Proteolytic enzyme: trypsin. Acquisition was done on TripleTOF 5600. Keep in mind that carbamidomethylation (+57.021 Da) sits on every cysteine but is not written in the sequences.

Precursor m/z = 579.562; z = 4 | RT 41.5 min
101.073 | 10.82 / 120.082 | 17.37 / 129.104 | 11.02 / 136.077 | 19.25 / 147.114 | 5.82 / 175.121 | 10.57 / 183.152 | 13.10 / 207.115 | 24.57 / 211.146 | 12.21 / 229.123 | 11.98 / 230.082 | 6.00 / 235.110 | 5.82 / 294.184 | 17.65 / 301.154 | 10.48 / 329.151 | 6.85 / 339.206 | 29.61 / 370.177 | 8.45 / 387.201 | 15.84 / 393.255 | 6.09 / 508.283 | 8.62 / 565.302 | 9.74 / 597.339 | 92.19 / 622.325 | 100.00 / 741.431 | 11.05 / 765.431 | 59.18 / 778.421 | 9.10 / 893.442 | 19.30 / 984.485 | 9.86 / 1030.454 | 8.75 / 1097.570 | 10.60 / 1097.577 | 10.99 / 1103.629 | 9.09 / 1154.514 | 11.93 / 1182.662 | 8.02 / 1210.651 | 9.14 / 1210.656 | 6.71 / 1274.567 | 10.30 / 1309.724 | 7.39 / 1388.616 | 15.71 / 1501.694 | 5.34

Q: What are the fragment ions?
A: 622.325: y6, 893.442: y9, 294.184: y2, 120.082: immonium F, 229.123: b2, 129.104: y1-H2O, 1097.570: b9, 984.485: b8, 565.302: y5, 1210.651: b10, 778.421: y8, 508.283: y4, 1182.662: a10, 1309.724: b11, 329.151: int DGVG, 393.255: y3, 147.114: y1

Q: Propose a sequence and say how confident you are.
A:
- VEFHDDKLLIVLDGVGGDVFK: very strong, 99%
Likely also present: AYFNSFHYPFNISTVPLQPAPLPDR, charge 5, m/z 579.10; its peaks: 175.121: y1, 235.110: b2, 387.201: y3, 597.339: y5, 765.431: y7, 1030.454: b8, 1103.629: y10, 1274.567: b10, 1388.616: b11, 1501.694: b12